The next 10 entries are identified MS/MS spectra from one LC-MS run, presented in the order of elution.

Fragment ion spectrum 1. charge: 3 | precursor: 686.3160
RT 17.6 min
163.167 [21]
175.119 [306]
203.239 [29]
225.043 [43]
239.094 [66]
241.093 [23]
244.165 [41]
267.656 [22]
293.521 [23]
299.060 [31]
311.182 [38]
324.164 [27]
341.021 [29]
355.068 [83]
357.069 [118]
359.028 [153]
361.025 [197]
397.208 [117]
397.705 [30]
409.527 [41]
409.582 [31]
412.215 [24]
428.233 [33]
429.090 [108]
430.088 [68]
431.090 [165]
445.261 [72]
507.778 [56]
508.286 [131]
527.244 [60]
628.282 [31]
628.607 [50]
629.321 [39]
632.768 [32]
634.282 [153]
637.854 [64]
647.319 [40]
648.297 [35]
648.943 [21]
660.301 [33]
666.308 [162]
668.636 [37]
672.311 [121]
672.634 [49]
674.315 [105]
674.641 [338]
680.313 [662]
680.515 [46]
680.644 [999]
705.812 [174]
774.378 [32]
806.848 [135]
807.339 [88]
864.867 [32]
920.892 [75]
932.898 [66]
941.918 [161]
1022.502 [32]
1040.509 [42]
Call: GPRPGRGDMEQNDSDNRR
Estimated probability: 90%
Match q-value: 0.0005
Marked peaks:
- 175.12: y1
- 311.18: b3
- 324.16: y5++
- 397.21: b8++
- 428.23: y3-NH3
- 445.26: y3
- 527.24: b10++
- 632.77: y10++
- 647.32: y5
- 648.30: b12++
- 680.31: parent-H2O+++
- 680.64: parent-NH3+++
- 705.81: b13++
- 806.85: b15++
- 864.87: y15-H2O++
- 932.90: b17-H2O++
- 941.92: b17++

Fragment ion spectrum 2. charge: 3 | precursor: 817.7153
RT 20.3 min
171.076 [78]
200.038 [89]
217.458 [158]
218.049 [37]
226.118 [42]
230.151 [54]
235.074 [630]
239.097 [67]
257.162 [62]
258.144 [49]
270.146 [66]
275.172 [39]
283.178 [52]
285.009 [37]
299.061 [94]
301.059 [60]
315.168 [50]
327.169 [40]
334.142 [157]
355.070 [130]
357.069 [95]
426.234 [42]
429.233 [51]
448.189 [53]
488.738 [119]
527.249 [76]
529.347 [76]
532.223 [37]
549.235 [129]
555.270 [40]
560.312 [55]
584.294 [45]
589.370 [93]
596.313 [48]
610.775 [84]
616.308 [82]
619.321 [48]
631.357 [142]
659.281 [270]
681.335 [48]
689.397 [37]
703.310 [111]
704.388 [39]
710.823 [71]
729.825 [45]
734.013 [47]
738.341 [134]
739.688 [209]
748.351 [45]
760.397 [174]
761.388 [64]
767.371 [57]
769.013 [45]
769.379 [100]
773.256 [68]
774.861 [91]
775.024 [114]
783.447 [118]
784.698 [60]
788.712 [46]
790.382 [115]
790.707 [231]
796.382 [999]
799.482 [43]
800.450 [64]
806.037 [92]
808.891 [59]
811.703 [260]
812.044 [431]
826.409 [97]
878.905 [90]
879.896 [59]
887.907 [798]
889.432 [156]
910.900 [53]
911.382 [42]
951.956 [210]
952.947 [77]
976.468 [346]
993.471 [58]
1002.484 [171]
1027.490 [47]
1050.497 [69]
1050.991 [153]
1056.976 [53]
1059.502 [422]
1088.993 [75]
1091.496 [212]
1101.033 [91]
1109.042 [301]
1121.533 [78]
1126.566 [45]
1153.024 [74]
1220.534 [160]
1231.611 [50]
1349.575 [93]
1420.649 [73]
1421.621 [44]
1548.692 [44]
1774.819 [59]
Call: SM[+15.9949]VNTKPEKAEEDSEEAREQK
Estimated probability: 99%
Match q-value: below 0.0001
Marked peaks:
- 171.08: b2-CH4SO
- 230.15: TK internal
- 235.07: b2
- 257.16: y2-H2O
- 258.14: y2-NH3
- 270.15: b3-CH4SO
- 275.17: y2
- 315.17: VNT internal
- 334.14: b3
- 426.23: PEKA internal
- 448.19: b4
- 488.74: y8++
- 549.24: b5
- 560.31: y4
- 610.78: y10++
- 616.31: b11++
- 631.36: y5
- 710.82: y12++
- 729.83: b13-NH3++
- 738.34: b13++
- 760.40: y6
- 774.86: y13++
- 796.38: parent-CH4SO+++
- 811.70: parent-H2O+++
- 812.04: parent-NH3+++
- 878.91: y15-H2O++
- 887.91: y15++
- 889.43: y7
- 910.90: b16++
- 951.96: y16++
- 976.47: y8
- 993.47: y17-H2O++
- 1002.48: y17++
- 1050.50: y18-H2O++
- 1050.99: y18-NH3++
- 1059.50: y18++
- 1088.99: b19++
- 1091.50: y9
- 1109.04: y19++
- 1153.02: b20++
- 1220.53: y10
- 1231.61: b11
- 1349.58: y11
- 1548.69: y13
- 1774.82: y15

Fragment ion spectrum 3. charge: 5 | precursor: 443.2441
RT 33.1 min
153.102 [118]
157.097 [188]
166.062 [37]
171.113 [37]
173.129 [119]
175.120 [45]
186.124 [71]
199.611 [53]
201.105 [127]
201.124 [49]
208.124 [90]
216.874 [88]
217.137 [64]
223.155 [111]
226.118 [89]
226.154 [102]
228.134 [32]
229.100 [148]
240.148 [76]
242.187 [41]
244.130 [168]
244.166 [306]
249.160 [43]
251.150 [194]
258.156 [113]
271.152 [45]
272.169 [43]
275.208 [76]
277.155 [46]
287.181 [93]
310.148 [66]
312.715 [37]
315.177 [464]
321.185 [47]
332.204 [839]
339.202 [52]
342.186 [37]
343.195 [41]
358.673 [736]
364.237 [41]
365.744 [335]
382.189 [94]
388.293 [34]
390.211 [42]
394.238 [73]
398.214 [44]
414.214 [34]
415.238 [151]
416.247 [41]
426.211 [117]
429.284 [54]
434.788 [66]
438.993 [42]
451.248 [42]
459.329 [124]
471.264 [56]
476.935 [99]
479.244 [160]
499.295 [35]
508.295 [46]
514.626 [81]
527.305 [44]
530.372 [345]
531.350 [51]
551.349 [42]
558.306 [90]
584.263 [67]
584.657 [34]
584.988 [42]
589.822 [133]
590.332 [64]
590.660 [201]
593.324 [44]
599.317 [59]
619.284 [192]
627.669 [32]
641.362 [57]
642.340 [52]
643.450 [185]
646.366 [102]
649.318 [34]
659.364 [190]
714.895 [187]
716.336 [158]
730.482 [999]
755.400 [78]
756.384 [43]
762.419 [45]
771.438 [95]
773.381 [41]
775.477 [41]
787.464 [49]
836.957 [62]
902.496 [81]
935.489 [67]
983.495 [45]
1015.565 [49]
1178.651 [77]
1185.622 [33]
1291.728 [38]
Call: RTGQPMIHIYLDKETGKPK
Estimated probability: 99%
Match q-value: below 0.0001
Marked peaks:
- 226.15: y2-H2O
- 240.15: b2-H2O
- 244.17: y2
- 258.16: b2
- 287.18: a3
- 315.18: b3
- 321.19: y6-H2O++
- 339.20: y9+++
- 342.19: PMI internal
- 364.24: IHI internal
- 382.19: MIH internal
- 394.24: y7++
- 414.21: HIY internal
- 426.21: b4-NH3
- 429.28: y4
- 476.94: y12+++
- 479.24: PMIH internal
- 499.30: y9-H2O++
- 508.30: y9++
- 514.63: y13+++
- 558.31: y14+++
- 589.82: y10++
- 590.66: y15+++
- 599.32: b10++
- 641.36: y6-H2O
- 642.34: y6-NH3
- 646.37: y11++
- 659.36: y6
- 714.90: y12++
- 762.42: y13-H2O++
- 771.44: y13++
- 787.46: y7
- 836.96: y14++
- 902.50: y8
- 1015.57: y9
- 1178.65: y10
- 1291.73: y11

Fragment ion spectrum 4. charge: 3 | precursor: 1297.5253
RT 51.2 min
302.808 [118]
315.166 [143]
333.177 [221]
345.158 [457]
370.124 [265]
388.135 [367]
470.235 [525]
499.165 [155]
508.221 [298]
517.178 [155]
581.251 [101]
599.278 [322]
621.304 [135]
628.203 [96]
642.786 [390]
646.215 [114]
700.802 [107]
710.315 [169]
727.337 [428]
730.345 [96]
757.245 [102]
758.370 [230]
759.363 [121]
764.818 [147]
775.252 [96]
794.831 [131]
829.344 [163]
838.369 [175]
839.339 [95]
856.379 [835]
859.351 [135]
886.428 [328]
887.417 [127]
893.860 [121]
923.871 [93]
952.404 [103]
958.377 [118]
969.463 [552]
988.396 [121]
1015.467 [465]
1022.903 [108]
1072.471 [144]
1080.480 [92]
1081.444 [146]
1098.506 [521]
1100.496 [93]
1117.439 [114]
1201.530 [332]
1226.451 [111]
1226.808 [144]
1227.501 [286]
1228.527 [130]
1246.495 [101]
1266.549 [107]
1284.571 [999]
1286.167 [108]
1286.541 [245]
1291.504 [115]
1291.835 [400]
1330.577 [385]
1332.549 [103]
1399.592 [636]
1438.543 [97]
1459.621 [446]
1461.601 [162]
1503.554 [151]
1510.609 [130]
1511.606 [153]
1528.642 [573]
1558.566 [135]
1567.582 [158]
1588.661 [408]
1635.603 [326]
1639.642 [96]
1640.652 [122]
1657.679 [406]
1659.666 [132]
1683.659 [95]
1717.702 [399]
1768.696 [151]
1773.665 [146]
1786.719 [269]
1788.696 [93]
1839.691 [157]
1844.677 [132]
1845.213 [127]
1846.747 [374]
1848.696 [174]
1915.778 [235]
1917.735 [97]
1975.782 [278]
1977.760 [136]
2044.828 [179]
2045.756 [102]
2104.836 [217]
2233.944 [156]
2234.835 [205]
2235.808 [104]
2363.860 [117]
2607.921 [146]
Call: NVMYLHQEGEEEEEEEEEEEDGEEIEQEHEGK
Estimated probability: 99%
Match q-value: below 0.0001
Marked peaks:
- 315.17: y3-H2O
- 333.18: y3
- 345.16: b3
- 370.12: EEE-H2O internal
- 388.14: EEE internal
- 470.24: y4
- 508.22: b4
- 517.18: EEEE internal
- 599.28: y5
- 621.30: b5
- 642.79: y11++
- 710.32: y6-NH3
- 727.34: y6
- 758.37: b6
- 764.82: y13++
- 794.83: b13++
- 829.34: y14++
- 838.37: y7-H2O
- 856.38: y7
- 859.35: b14++
- 886.43: b7
- 893.86: y15++
- 923.87: b15++
- 958.38: y16++
- 969.46: y8
- 988.40: b16++
- 1015.47: b8
- 1022.90: y17++
- 1080.48: y9-H2O
- 1098.51: y9
- 1117.44: b18++
- 1201.53: b10
- 1246.50: b20++
- 1266.55: y11-H2O
- 1284.57: y11
- 1291.50: parent-H2O+++
- 1291.84: parent-NH3+++
- 1330.58: b11
- 1399.59: y12
- 1438.54: y24++
- 1459.62: b12
- 1510.61: y13-H2O
- 1511.61: y13-NH3
- 1528.64: y13
- 1558.57: y26-NH3++
- 1588.66: b13
- 1635.60: y27++
- 1640.65: y14-NH3
- 1657.68: y14
- 1683.66: y28-NH3++
- 1717.70: b14
- 1768.70: y15-H2O
- 1786.72: y15
- 1846.75: b15
- 1915.78: y16
- 1975.78: b16
- 2044.83: y17
- 2104.84: b17

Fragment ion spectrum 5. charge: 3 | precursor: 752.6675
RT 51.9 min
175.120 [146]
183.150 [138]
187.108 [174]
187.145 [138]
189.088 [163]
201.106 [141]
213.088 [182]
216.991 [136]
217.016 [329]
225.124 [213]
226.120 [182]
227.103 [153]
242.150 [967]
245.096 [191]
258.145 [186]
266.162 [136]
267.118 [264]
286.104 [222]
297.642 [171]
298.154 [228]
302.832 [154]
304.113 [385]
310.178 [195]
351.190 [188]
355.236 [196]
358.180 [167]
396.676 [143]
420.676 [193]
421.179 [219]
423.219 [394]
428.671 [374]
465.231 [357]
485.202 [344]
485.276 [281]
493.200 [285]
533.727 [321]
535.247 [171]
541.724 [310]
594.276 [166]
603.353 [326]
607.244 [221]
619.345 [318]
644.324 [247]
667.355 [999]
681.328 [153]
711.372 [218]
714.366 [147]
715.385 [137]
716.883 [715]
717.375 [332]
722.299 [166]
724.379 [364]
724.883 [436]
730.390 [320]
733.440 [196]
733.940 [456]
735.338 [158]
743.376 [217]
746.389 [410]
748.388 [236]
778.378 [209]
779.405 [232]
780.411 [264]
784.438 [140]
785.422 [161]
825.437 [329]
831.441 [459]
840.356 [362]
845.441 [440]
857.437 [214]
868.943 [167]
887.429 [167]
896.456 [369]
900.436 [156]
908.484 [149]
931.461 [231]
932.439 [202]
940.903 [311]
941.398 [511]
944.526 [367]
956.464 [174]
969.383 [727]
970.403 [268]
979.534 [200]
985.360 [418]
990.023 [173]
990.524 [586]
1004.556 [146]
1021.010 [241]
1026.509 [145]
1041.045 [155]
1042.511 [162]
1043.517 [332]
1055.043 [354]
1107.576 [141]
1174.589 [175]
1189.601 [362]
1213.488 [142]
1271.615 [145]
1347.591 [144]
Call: RGHNEMDEPM[+15.9949]FTQPLM[+15.9949]YK
Estimated probability: 98%
Marked peaks:
- 297.64: b5++
- 310.18: y2
- 351.19: b3
- 358.18: PLM[+15.9949] internal
- 420.68: b7++
- 465.23: b4
- 485.20: b8++
- 533.73: b9++
- 594.28: b5
- 603.35: y5-CH4SO
- 607.24: b10++
- 667.36: y5
- 722.30: b12-H2O++
- 778.38: y6-NH3
- 840.36: b7
- 896.46: y7
- 941.40: a8
- 969.38: b8
- 979.53: y8-CH4SO
- 1026.51: y8-NH3
- 1043.52: y8
- 1213.49: b10

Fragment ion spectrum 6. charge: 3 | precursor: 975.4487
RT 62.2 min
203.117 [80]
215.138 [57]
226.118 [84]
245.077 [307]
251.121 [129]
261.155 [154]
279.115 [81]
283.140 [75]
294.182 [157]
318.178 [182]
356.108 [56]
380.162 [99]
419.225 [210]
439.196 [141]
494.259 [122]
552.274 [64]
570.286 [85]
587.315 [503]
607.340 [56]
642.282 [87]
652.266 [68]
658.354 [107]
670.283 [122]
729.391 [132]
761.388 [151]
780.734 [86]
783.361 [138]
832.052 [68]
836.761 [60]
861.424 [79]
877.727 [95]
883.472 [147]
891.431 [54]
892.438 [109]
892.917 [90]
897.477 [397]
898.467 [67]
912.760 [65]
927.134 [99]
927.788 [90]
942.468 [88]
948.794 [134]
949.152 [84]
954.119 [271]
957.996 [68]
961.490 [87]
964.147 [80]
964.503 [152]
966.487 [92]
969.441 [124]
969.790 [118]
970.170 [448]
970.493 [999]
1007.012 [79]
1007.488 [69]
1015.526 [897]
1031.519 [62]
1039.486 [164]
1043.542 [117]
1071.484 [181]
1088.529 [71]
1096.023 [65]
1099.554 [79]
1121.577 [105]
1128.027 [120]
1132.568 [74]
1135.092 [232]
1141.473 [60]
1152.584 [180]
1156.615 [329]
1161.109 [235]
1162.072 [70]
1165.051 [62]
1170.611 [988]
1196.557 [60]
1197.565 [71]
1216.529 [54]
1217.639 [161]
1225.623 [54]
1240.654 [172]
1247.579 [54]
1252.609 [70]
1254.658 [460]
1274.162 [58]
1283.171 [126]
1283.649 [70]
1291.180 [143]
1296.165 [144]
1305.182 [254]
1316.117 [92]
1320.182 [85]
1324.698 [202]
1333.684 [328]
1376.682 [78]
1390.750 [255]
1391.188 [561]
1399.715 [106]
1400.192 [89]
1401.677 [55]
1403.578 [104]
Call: STAGDTHLGGEDFDNRM[+15.9949]VNHFIAEFK
Estimated probability: 90%
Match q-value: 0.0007
Marked peaks:
- 294.18: y2
- 494.26: y4
- 607.34: y5
- 642.28: a7
- 652.27: b7-H2O
- 670.28: b7
- 761.39: y12++
- 783.36: b8
- 892.44: y14++
- 969.44: parent-H2O+++
- 969.79: parent-NH3+++
- 1039.49: y18-CH4SO++
- 1071.48: y18++
- 1096.02: y19-CH4SO++
- 1128.03: y19++
- 1141.47: b12
- 1196.56: y20++
- 1403.58: b14
Probable second peptide in the scan: FMTLLGHSRPIWYVGRDPAAAPATGNK, 3+, precursor 976.18. Ions: y2 261.16, b2 279.12, y3 318.18, b3 380.16, y4 419.23, y6 587.32, y7 658.35, y8 729.39, y10 897.48, b9 1043.54, y13 1225.62, y14 1324.70

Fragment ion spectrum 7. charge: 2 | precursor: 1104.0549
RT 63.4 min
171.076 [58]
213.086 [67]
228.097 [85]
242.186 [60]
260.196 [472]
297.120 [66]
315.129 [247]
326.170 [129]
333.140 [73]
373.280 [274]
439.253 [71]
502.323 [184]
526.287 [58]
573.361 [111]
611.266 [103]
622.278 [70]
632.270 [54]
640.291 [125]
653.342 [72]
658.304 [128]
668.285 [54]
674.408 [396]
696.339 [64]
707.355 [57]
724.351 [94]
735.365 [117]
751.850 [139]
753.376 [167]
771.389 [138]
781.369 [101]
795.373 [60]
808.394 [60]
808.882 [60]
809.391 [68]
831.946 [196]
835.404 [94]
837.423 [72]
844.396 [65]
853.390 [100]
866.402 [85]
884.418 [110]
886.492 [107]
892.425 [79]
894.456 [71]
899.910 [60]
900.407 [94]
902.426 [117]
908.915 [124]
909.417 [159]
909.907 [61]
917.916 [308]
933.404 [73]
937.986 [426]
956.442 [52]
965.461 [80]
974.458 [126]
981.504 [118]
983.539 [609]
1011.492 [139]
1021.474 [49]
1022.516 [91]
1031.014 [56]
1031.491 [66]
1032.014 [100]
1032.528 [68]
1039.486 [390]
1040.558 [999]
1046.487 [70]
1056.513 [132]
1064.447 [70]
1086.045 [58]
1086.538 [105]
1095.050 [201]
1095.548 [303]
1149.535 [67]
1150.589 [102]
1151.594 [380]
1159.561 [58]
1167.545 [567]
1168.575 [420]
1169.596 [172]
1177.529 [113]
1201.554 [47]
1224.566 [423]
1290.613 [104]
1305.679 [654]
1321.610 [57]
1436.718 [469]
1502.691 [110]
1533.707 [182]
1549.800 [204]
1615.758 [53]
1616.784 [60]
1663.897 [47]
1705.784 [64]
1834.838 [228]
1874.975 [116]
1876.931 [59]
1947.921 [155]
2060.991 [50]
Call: GSTSPDLLMHQGPPDTAEIIK
Estimated probability: 99%
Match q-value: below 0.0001
Marked peaks:
- 213.09: PD internal
- 228.10: b3-H2O
- 242.19: y2-H2O
- 260.20: y2
- 315.13: b4-H2O
- 326.17: PDL internal
- 333.14: b4
- 373.28: y3
- 439.25: PDLL internal
- 502.32: y4
- 573.36: y5
- 611.27: PPDTAE internal
- 640.29: b7-H2O
- 653.34: y12++
- 658.30: b7
- 674.41: y6
- 707.36: PDLLMH internal
- 753.38: b8-H2O
- 771.39: b8
- 831.95: y15++
- 844.40: b17-H2O++
- 853.39: b17++
- 884.42: b9-H2O
- 886.49: y8
- 902.43: b9
- 908.92: b18-H2O++
- 909.42: b18-H2O++ 13C
- 917.92: b18++
- 937.99: y17++
- 965.46: b19-H2O++
- 974.46: b19++
- 981.50: y18++
- 983.54: y9
- 1011.49: a10
- 1021.47: b10-H2O
- 1039.49: b10
- 1040.56: y10
- 1095.05: parent-H2O++
- 1095.55: parent-NH3++
- 1149.54: b11-H2O
- 1151.59: y11-NH3
- 1167.55: b11
- 1224.57: b12
- 1305.68: y12
- 1321.61: b13
- 1436.72: y13
- 1533.71: b15
- 1549.80: y14
- 1705.78: b17
- 1834.84: b18
- 1874.98: y17
- 1947.92: b19
- 2060.99: b20

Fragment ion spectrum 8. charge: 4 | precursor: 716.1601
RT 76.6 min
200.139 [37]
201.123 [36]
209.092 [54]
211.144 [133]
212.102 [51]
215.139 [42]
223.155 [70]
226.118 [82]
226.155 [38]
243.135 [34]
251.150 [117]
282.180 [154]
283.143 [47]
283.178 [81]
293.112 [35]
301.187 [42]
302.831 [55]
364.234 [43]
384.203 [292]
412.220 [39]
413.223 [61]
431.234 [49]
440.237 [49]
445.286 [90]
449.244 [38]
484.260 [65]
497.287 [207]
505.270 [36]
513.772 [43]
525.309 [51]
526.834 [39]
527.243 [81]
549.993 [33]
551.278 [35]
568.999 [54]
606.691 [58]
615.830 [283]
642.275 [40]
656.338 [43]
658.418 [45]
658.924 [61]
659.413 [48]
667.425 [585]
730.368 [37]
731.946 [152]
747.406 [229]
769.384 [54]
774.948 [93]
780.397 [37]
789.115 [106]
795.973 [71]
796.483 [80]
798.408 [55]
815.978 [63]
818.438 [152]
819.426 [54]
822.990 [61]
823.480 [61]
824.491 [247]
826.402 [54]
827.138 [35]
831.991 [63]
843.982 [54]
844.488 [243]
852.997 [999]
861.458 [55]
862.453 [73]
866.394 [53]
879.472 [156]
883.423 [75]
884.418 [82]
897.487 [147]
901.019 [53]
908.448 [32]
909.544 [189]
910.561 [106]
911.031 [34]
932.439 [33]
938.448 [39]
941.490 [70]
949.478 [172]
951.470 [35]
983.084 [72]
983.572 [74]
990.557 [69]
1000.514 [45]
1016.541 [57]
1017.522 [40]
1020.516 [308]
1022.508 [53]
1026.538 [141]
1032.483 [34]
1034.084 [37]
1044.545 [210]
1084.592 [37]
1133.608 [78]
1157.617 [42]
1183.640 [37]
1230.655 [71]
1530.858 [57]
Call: VFHLPTTTFIGGQEPALPLREIIRR
Estimated probability: 90%
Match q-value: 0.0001
Marked peaks:
- 211.14: LP internal
- 215.14: EI-CO internal
- 223.16: HL-CO internal
- 243.14: EI internal
- 251.15: HL internal
- 282.18: PAL internal
- 384.20: b3
- 440.24: b8-H2O++
- 445.29: y11+++
- 449.24: b8++
- 497.29: b4
- 513.77: b9-H2O++
- 526.83: y8++
- 549.99: y14+++
- 569.00: y15+++
- 606.69: y16+++
- 658.42: y11-H2O++
- 658.92: y11-H2O++ 13C
- 667.43: y11++
- 731.95: y12++
- 789.12: y21+++
- 795.97: y13++
- 815.98: y14-NH3++
- 824.49: y14++
- 843.98: y15-H2O++
- 853.00: y15++
- 879.47: b8-H2O
- 897.49: b8
- 901.02: y16-NH3++
- 909.54: y16++
- 983.08: y17++
- 1026.54: b9-H2O
- 1044.55: b9
Probable second peptide in the scan: SIPLAMAPVFEQK, 2+, precursor 715.89. Ions: b2 201.12, y4 551.28, y6 747.41, y7 818.44, y8 949.48, y9 1020.52, y10 1133.61, y11 1230.66

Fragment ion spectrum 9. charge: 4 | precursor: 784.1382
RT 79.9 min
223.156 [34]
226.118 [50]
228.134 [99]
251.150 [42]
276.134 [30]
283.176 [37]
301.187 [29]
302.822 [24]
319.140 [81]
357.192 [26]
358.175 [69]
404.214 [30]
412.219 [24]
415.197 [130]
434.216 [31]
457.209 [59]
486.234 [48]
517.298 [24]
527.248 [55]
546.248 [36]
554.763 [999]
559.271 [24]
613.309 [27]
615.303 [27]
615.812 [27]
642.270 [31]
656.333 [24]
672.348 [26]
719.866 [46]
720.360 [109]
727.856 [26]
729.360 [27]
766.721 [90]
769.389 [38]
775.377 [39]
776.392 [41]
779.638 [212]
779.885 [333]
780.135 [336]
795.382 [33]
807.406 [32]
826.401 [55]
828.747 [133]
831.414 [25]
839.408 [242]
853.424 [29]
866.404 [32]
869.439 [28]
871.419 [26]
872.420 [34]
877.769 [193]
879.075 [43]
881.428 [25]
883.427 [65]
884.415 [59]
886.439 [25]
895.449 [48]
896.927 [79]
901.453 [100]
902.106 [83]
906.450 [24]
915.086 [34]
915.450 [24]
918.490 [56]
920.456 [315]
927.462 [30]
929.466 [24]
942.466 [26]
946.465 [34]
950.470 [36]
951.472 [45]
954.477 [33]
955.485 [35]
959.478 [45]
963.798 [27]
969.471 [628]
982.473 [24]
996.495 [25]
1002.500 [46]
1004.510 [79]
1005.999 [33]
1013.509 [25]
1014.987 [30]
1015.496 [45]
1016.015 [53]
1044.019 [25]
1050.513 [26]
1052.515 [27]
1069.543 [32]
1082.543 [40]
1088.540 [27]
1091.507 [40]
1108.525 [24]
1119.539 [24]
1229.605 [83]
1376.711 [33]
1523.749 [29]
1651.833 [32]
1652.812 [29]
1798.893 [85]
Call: QVFGAFGEIRHVDIPMLDPYREEMAGR
Estimated probability: 99%
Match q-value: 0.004
Marked peaks:
- 228.13: b2
- 276.13: FGA internal
- 357.19: b3-H2O
- 358.18: b3-NH3
- 415.20: b4-NH3
- 434.22: y4
- 457.21: DIPM internal
- 486.23: b5-NH3
- 546.25: y9-NH3++
- 554.76: y9++
- 613.31: b11-NH3++
- 719.87: b13-H2O++
- 720.36: b13-NH3++
- 766.72: y19+++
- 776.39: b14-H2O++
- 779.64: parent-H2O++++
- 779.89: parent-NH3++++
- 780.14: parent-NH3++++ 13C
- 828.75: y21+++
- 839.41: y14++
- 877.77: y22+++
- 896.93: y15++
- 901.45: y23+++
- 920.46: y24+++
- 946.47: y16++
- 969.47: y25+++
- 1002.50: y26+++
- 1004.51: b18-H2O++
- 1006.00: y17-H2O++
- 1013.51: b18++
- 1014.99: y17++
- 1015.50: y17++ 13C
- 1088.54: b10-NH3
- 1091.51: y9-NH3
- 1108.53: y9

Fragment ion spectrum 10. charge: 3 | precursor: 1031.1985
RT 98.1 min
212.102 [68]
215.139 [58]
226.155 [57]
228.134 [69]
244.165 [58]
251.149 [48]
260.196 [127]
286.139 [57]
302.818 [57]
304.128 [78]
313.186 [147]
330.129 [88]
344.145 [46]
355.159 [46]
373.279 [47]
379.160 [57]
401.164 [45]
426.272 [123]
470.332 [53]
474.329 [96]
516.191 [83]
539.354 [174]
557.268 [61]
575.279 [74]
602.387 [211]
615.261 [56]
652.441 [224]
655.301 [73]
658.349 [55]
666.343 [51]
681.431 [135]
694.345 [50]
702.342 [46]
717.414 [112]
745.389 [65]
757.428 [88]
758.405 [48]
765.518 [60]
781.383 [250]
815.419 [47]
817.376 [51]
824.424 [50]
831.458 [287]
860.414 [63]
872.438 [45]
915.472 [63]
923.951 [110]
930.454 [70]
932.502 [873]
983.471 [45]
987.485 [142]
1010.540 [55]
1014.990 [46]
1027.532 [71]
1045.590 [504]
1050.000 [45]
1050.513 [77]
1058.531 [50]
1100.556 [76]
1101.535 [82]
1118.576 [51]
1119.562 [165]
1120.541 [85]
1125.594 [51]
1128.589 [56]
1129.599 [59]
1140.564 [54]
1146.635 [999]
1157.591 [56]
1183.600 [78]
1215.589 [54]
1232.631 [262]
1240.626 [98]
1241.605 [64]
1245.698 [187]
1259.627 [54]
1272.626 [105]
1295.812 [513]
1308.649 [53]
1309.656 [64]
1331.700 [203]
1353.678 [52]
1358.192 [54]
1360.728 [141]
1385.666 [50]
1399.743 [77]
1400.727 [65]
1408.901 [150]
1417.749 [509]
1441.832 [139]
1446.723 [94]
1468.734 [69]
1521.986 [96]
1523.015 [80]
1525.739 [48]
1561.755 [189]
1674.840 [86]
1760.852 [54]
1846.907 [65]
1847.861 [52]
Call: SSFGPVGLDKMLVDDIGDVTITNDGATILK
Estimated probability: 99%
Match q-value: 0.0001
Marked peaks:
- 215.14: TI internal
- 260.20: y2
- 286.14: GLD internal
- 304.13: b3-H2O
- 330.13: VDD internal
- 344.15: DDI internal
- 373.28: y3
- 379.16: b4
- 401.16: DDIG internal
- 474.33: y4
- 557.27: b6-H2O
- 575.28: b6
- 602.39: y6
- 717.41: y7
- 745.39: b8
- 781.38: b15++
- 831.46: y8
- 860.41: b9
- 872.44: y17-NH3++
- 915.47: y9-NH3
- 923.95: b18++
- 932.50: y9
- 1014.99: b20-H2O++
- 1045.59: y10
- 1101.54: b11-H2O
- 1119.56: b11
- 1129.60: y11-NH3
- 1146.64: y11
- 1232.63: b12
- 1245.70: y12
- 1331.70: b13
- 1360.73: y13
- 1399.74: y14-H2O
- 1400.73: y14-NH3
- 1417.75: y14
- 1446.72: b14
- 1561.76: b15
- 1674.84: b16
- 1846.91: b18

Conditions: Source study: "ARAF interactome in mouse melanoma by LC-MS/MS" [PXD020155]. Species sampled: Mus musculus. Sample details: strain: NRAS-mutated mouse melanoma cells; material: cultured melanoma cells; medium: HAM F-12 with 10% fetal bovine serum; extract: anti-ARAF immunoprecipitation, on-bead tryptic digest. Protein digestion was performed with trypsin. The mass spectrometer used was Q Exactive HF-X, with HCD as the fragmentation method.